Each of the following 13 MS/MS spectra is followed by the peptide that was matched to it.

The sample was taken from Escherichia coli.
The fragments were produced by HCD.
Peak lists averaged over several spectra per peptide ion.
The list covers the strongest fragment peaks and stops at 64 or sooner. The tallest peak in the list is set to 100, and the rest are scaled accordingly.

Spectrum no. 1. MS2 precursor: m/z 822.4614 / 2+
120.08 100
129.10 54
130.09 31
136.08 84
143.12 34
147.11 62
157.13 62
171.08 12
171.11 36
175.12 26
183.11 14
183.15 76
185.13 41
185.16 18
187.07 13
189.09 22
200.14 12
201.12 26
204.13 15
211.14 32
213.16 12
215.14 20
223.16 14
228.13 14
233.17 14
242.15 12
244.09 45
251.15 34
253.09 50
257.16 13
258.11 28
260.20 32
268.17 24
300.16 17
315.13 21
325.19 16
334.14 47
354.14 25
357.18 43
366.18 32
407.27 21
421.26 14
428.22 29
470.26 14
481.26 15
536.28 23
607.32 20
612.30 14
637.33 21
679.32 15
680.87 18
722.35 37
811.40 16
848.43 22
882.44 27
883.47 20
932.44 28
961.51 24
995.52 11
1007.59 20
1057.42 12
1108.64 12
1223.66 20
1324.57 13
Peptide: AVLHDTPNILYFIK
Confidence: 0.99
Also possible: none close
Modified residues: none | Formula: C79H122N18O20 | Intensity explained: 41%
Assignments: 120.08 imm. F | 129.10 y1-H2O | 130.09 y1-NH3 | 136.08 imm. Y | 143.12 a2 | 147.11 y1 | 171.11 b2 | 260.20 y2 | 325.19 internal PNI | 354.14 internal HDT | 366.18 internal LHD | 407.27 y3 | 421.26 b4 | 481.26 b9 2+ | 536.28 b5 | 637.33 b6 | 680.87 y11 2+ | 848.43 b8 | 961.51 b9 | 1007.59 y8 | 1108.64 y9 | 1223.66 y10

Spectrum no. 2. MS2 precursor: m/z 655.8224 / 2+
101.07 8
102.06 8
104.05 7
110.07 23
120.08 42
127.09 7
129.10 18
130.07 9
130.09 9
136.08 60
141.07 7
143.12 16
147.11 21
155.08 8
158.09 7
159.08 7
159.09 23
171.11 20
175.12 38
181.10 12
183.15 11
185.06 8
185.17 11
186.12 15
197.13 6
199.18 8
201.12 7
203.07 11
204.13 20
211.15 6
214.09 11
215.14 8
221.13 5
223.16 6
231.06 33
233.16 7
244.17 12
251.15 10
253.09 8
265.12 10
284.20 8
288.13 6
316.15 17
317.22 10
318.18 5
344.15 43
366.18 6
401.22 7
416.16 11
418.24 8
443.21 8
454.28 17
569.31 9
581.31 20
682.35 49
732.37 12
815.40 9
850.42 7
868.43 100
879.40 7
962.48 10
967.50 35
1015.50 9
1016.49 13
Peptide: DDIVWTYSGVR
Confidence: 0.99
Also possible: none close
Modified residues: none | Formula: C59H87N15O19 | Intensity explained: 49%
Assignments: 136.08 imm. Y | 158.09 y1-NH3 | 159.09 imm. W | 175.12 y1 | 203.07 a2 | 231.06 b2 | 265.12 internal TY | 288.13 internal WT | 316.15 a3 | 344.15 b3 | 401.22 y4-NH3 | 418.24 y4 | 443.21 b4 | 581.31 y5 | 682.35 y6 | 850.42 y7-H2O | 868.43 y7 | 967.50 y8

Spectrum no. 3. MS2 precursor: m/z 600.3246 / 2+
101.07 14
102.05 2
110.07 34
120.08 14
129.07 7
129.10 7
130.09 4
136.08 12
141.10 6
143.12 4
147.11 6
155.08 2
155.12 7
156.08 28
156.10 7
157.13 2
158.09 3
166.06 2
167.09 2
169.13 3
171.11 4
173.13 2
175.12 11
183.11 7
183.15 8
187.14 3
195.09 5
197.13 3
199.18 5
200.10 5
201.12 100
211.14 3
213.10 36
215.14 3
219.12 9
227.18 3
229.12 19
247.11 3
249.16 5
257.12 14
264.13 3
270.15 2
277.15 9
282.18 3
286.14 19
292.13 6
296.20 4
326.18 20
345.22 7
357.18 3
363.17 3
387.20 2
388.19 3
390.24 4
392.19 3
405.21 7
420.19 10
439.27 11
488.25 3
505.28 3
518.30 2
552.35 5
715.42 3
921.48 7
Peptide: DIGAQYIIIGH
Confidence: 0.99
Also possible: none close
Modified residues: none | Formula: C55H86N14O16 | Intensity explained: 72%
Assignments: 101.07 imm. Q | 110.07 imm. H | 129.07 internal GA | 136.08 imm. Y | 143.12 internal IG-CO | 156.08 y1 | 171.11 internal IG | 195.09 y2-H2O | 199.18 internal II-CO | 200.10 internal AQ | 201.12 a2 | 213.10 y2 | 227.18 internal II | 229.12 b2 | 249.16 internal YI-CO | 257.12 internal GAQ | 264.13 internal QY-CO | 277.15 internal YI | 286.14 b3 | 292.13 internal QY | 326.18 y3 | 357.18 b4 | 363.17 internal AQY | 390.24 internal YII | 405.21 internal QYI | 420.19 internal GAQY | 439.27 y4 | 518.30 internal QYII | 552.35 y5 | 715.42 y6

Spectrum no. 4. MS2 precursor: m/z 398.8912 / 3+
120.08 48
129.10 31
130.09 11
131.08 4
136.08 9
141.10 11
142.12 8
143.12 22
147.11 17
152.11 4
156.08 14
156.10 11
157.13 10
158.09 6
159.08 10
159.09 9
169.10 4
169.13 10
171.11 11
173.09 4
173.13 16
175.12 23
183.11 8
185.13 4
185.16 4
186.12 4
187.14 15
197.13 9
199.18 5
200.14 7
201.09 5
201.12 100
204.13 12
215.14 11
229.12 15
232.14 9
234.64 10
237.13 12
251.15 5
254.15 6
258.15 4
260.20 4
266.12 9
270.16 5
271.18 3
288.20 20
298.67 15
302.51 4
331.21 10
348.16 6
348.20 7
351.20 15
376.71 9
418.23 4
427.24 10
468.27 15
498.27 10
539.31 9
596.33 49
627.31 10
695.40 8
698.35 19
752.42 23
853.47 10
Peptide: DIITGVGAHVGR
Confidence: 0.99
Also possible: none close
Modified residues: none | Formula: C51H87N17O16 | Intensity explained: 51%
Assignments: 131.08 internal TG-CO | 158.09 y1-NH3 | 159.08 internal TG | 175.12 y1 | 187.14 internal IT-CO | 197.13 internal IT-H2O | 201.12 a2 | 215.14 internal IT | 229.12 b2 | 232.14 y2 | 234.64 y4 2+ | 237.13 internal HV | 258.15 internal TGV | 266.12 internal GAH | 270.16 y5 2+ | 298.67 y6 2+ | 331.21 y3 | 348.20 y7 2+ | 376.71 y8 2+ | 418.23 y9-H2O 2+ | 427.24 y9 2+ | 468.27 y4 | 539.31 y5 | 596.33 y6 | 695.40 y7 | 752.42 y8 | 853.47 y9

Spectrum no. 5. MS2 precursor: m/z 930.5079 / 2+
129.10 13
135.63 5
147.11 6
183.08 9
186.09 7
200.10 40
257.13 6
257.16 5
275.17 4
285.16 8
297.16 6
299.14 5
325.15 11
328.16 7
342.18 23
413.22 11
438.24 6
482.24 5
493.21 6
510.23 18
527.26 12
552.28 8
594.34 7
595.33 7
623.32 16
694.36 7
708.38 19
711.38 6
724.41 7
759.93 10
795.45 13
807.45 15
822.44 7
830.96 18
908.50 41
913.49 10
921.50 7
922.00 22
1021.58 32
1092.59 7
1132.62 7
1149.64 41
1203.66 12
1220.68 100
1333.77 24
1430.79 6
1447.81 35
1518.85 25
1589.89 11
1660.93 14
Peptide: AQAAANIAQLTVNRYQK
Confidence: 0.99
Also possible: none close
Modified residues: none | Formula: C80H134N26O25 | Intensity explained: 89%
Assignments: 129.10 y1-H2O | 147.11 y1 | 183.08 b2-NH3 | 186.09 internal AN | 200.10 b2 | 257.13 internal AAN | 257.16 y2-H2O | 275.17 y2 | 325.15 b4-NH3 | 328.16 internal AAAN | 342.18 b4 | 413.22 b5 | 438.24 y3 | 510.23 b6-NH3 | 527.26 b6 | 594.34 y4 | 623.32 b7-NH3 | 694.36 b8-NH3 | 708.38 y5 | 711.38 b8 | 724.41 y12 2+ | 759.93 y13 2+ | 795.45 y14 2+ | 807.45 y6 | 830.96 y15 2+ | 908.50 y7 | 922.00 prec-NH3 2+ | 1021.58 y8 | 1132.62 y9-NH3 | 1149.64 y9 | 1203.66 y10-NH3 | 1220.68 y10 | 1333.77 y11 | 1430.79 y12-NH3 | 1447.81 y12 | 1518.85 y13 | 1589.89 y14 | 1660.93 y15

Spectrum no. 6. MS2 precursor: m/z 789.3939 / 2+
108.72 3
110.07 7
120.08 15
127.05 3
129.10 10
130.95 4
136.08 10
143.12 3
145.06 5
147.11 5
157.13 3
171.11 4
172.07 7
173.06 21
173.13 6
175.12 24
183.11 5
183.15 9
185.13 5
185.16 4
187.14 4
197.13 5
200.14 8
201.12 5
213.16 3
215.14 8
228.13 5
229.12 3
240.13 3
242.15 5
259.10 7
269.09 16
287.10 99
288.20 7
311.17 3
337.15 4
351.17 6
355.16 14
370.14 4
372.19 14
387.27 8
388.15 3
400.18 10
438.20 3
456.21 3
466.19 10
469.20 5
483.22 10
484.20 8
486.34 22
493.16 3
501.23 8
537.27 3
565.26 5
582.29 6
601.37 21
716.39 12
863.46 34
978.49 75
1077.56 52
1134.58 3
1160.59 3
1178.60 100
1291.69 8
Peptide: DGNITVDFDDVVIR
Confidence: 0.99
Also possible: none close
Modified residues: none | Formula: C68H108N18O25 | Intensity explained: 82%
Assignments: 120.08 imm. F | 145.06 a2 | 172.07 internal GN | 173.06 b2 | 173.13 internal TV-CO | 175.12 y1 | 183.11 internal TV-H2O | 185.16 internal VI-CO | 187.14 internal IT-CO | 197.13 internal IT-H2O | 200.14 internal NI-CO | 201.12 internal TV | 213.16 internal VI | 215.14 internal IT | 228.13 internal NI | 259.10 a3 | 269.09 b3-H2O | 287.10 b3 | 288.20 y2 | 372.19 a4 | 387.27 y3 | 400.18 b4 | 483.22 b5-H2O | 484.20 b5-NH3 | 486.34 y4 | 493.16 internal DFDD | 501.23 b5 | 582.29 b6-H2O | 601.37 y5 | 716.39 y6 | 863.46 y7 | 978.49 y8 | 1077.56 y9 | 1160.59 y10-H2O | 1178.60 y10 | 1291.69 y11

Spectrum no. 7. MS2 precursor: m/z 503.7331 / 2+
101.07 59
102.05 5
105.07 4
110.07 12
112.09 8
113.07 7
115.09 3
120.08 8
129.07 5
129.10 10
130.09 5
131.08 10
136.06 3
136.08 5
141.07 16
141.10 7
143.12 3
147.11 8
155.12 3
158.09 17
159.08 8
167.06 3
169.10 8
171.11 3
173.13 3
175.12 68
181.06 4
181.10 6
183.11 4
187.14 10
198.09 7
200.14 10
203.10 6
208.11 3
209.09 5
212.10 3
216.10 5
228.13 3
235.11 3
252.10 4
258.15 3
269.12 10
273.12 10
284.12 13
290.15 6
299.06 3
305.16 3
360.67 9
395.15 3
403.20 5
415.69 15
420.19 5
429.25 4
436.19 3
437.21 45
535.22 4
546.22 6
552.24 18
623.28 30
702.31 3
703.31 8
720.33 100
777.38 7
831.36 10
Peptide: ASQPADFDR
Confidence: 0.99
Also possible: none close
Modified residues: none | Formula: C42H63N13O16 | Intensity explained: 74%
Assignments: 101.07 imm. Q | 112.09 imm. R-NH3 | 120.08 imm. F | 131.08 a2 | 141.07 b2-H2O | 141.10 internal PA-CO | 158.09 y1-NH3 | 159.08 b2 | 169.10 internal PA | 175.12 y1 | 198.09 internal SQ-H2O | 216.10 internal SQ | 269.12 b3-H2O | 273.12 y2-NH3 | 284.12 internal PAD | 290.15 y2 | 360.67 y6 2+ | 415.69 y7-H2O 2+ | 420.19 y3-NH3 | 437.21 y3 | 535.22 y4-NH3 | 546.22 internal PADFD | 552.24 y4 | 623.28 y5 | 703.31 y6-NH3 | 720.33 y6 | 831.36 y7-NH3

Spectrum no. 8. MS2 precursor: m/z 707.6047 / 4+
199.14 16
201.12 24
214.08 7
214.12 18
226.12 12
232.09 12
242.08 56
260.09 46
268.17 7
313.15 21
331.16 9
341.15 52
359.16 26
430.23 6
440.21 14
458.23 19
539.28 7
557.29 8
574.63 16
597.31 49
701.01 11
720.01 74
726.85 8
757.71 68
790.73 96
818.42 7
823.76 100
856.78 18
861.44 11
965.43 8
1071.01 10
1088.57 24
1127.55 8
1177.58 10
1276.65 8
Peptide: DGSVVVLGYTDRIGSDAYNQGLSERR
Confidence: 0.90
Also possible: none close
Modified residues: none | Formula: C119H191N37O43 | Intensity explained: 86%
Assignments: 199.14 internal VV | 201.12 internal LS | 232.09 a3 | 242.08 b3-H2O | 260.09 b3 | 331.16 a4 | 341.15 b4-H2O | 359.16 b4 | 430.23 a5 | 440.21 b5-H2O | 458.23 b5 | 539.28 b6-H2O | 557.29 b6 | 574.63 y15 3+ | 597.31 y10 2+ | 701.01 y18 3+ | 720.01 y19 3+ | 726.85 y13 2+ | 757.71 y20 3+ | 790.73 y21 3+ | 823.76 y22 3+ | 856.78 y23 3+ | 861.44 y15 2+ | 1071.01 y19-NH3 2+ | 1127.55 y20-NH3 2+

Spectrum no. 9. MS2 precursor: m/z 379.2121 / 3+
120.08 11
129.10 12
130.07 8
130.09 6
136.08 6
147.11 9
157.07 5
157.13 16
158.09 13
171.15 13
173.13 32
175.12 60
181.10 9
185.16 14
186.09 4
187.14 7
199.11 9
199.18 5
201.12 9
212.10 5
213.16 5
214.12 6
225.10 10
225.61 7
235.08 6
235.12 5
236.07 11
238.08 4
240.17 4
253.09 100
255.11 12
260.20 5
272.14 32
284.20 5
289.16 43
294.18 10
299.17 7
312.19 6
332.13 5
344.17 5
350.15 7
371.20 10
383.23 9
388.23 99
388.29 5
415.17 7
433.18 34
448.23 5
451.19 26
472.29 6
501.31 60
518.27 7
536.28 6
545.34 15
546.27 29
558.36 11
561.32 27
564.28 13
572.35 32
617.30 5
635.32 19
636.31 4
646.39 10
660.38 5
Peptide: DHPTIALVNR
Confidence: 0.99
Also possible: none close
Modified residues: none | Formula: C49H82N16O15 | Intensity explained: 70%
Assignments: 158.09 y1-NH3 | 175.12 y1 | 181.10 internal PT-H2O | 185.16 internal LV-CO | 199.11 internal PT | 213.16 internal LV | 214.12 internal VN | 225.10 a2 | 235.08 b2-H2O | 235.12 internal HP | 253.09 b2 | 272.14 y2-NH3 | 284.20 internal ALV | 289.16 y2 | 294.18 internal PTI-H2O | 312.19 internal PTI | 332.13 b3-H2O | 350.15 b3 | 371.20 y3-NH3 | 383.23 internal PTIA | 388.23 y3 | 433.18 b4-H2O | 451.19 b4 | 501.31 y4 | 536.28 a5 | 546.27 b5-H2O | 564.28 b5 | 572.35 y5 | 617.30 b6-H2O | 635.32 b6 | 636.31 b6 M+1

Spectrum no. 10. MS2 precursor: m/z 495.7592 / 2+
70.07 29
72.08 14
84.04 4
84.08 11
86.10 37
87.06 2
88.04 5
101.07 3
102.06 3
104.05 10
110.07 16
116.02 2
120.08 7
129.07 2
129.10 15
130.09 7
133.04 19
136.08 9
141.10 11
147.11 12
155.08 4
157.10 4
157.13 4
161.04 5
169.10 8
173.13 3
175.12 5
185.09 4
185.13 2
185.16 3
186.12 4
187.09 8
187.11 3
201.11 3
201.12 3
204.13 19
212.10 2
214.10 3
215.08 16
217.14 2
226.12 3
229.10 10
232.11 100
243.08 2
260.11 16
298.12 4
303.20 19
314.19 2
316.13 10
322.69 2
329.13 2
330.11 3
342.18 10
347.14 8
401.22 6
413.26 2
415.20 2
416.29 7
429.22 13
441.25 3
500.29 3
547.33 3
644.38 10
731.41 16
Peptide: C[+57.0215]VSPMIVGK
Confidence: 0.99
Also possible: none close
Modified residues: carbamidomethylation on C1 | Formula: C42H75N11O12S2 | Intensity explained: 75%
Assignments: 70.07 imm. P | 72.08 imm. V | 84.08 imm. K-NH3 | 86.10 imm. L/I | 104.05 imm. M | 129.10 y1-H2O | 130.09 y1-NH3 | 133.04 a1 | 147.11 y1 | 157.10 internal VG | 185.09 internal SP | 186.12 y2-H2O | 187.11 y2-NH3 | 201.11 internal PM-CO | 204.13 y2 | 229.10 internal PM | 232.11 a2 | 260.11 b2 | 298.12 internal SPM-H2O | 303.20 y3 | 316.13 internal SPM | 322.69 y6 2+ | 329.13 b3-H2O | 342.18 internal PMI | 347.14 b3 | 401.22 internal MIVG | 415.20 internal VSPM | 416.29 y4 | 429.22 internal SPMI | 441.25 internal PMIV | 547.33 y5 | 644.38 y6 | 731.41 y7

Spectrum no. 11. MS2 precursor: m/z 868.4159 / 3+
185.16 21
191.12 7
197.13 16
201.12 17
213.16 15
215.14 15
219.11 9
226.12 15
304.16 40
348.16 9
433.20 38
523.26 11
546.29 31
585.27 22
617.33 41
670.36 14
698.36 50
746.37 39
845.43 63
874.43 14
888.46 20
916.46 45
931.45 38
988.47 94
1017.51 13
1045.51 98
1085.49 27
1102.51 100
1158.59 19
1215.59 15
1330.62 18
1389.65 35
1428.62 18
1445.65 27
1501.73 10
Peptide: ARNDQLFAEIDDLNGGQEALEER
Confidence: 0.99
Also possible: none close
Modified residues: none | Formula: C108H171N33O42 | Intensity explained: 87%
Assignments: 191.12 internal FA-CO | 219.11 internal FA | 304.16 y2 | 348.16 internal FAE | 433.20 y3 | 523.26 b9 2+ | 546.29 y4 | 585.27 b5 | 617.33 y5 | 670.36 a6 | 698.36 b6 | 746.37 y6 | 845.43 b7 | 874.43 y7 | 888.46 a8 | 916.46 b8 | 931.45 y8 | 988.47 y9 | 1017.51 a9 | 1045.51 b9 | 1085.49 y10-NH3 | 1102.51 y10 | 1158.59 b10 | 1215.59 y11 | 1330.62 y12 | 1428.62 y13-NH3 | 1445.65 y13 | 1501.73 b13

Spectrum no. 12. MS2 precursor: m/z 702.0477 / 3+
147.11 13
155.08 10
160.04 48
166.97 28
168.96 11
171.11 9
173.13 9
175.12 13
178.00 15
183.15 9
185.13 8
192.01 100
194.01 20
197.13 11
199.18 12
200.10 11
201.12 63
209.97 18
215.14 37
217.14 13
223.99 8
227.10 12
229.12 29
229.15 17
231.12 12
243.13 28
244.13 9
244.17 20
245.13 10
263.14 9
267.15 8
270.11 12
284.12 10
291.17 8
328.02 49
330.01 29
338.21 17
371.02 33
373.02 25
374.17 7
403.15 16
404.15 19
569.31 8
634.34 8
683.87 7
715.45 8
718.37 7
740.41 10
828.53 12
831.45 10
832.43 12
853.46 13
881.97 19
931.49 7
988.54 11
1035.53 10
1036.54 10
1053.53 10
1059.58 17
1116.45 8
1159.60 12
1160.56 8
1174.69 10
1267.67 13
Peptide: DIIGPELVTLHNLKDDSPK
Confidence: 0.99
Also possible: none close
Modified residues: none | Formula: C93H154N24O31 | Intensity explained: 22%
Assignments: 147.11 y1 | 201.12 a2 | 229.12 b2 | 244.17 y2 | 284.12 internal GPE | 634.34 y11 2+ | 683.87 y12 2+ | 740.41 y13 2+ | 853.46 y15 2+ | 881.97 y16 2+ | 1035.53 y9-H2O | 1036.54 y9-H2O M+1 | 1053.53 y9 | 1267.67 y11

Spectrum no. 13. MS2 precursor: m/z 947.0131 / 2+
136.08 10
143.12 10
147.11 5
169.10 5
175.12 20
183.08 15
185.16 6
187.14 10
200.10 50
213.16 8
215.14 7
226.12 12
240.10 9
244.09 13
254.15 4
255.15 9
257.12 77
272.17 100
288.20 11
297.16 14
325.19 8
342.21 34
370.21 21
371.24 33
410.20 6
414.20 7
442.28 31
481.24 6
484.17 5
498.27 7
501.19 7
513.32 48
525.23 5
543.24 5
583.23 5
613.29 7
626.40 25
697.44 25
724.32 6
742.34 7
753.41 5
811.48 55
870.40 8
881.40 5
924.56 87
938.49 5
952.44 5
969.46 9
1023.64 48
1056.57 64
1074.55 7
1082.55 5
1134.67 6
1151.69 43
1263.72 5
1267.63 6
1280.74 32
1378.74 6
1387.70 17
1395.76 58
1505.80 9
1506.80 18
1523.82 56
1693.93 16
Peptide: AQGIQDEQVLNALAAVPR
Confidence: 0.99
Also possible: none close
Modified residues: none | Formula: C81H137N25O27 | Intensity explained: 82%
Assignments: 175.12 y1 | 183.08 b2-NH3 | 185.16 internal VL-CO | 200.10 b2 | 213.16 internal VL | 240.10 b3-NH3 | 244.09 internal QD | 255.15 y2-NH3 | 257.12 b3 | 272.17 y2 | 342.21 a4 | 370.21 b4 | 371.24 y3 | 414.20 internal GIQD | 442.28 y4 | 481.24 b5-NH3 | 498.27 b5 | 501.19 internal QDEQ | 513.32 y5 | 613.29 b6 | 626.40 y6 | 697.44 y7 | 724.32 b7-H2O | 742.34 b7 | 753.41 y14-H2O 2+ | 811.48 y8 | 870.40 b8 | 924.56 y9 | 938.49 prec-NH3 2+ | 952.44 b9-NH3 | 969.46 b9 | 1023.64 y10 | 1082.55 b10 | 1134.67 y11-NH3 | 1151.69 y11 | 1263.72 y12-NH3 | 1267.63 b12 | 1280.74 y12 | 1378.74 y13-NH3 | 1395.76 y13 | 1506.80 y14-NH3 | 1523.82 y14 | 1693.93 y16